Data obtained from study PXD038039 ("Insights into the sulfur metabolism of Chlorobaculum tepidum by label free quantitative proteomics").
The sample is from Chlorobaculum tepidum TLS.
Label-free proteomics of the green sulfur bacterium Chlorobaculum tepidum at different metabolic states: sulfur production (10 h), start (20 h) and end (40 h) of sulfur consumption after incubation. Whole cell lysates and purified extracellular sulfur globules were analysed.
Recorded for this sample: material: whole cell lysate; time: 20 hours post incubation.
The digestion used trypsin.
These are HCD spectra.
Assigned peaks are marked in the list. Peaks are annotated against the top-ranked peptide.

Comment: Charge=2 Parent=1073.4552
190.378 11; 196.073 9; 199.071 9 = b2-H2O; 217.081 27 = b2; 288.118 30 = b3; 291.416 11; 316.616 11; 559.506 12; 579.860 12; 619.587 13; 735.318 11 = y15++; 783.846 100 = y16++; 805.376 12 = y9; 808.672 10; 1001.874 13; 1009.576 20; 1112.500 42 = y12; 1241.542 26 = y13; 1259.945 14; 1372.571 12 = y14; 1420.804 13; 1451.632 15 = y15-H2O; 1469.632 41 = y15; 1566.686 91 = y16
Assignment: SEAYEPPMEGSYSSGSGSPAR
Certainty: 0.90
Calculated mass: 2144.8957 Da; Mass error: +0.1 ppm; Intensity explained: 74%; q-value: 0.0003; From protein: ATP-dependent Clp protease, ATP-binding subunit ClpC (clpC, Q8KFX9); Position in protein: 147-167; Measured neutral mass: 2144.896 Da; Order not shown by the fragments: S1-E2, Y4-E5, G10-Y12, S13-R21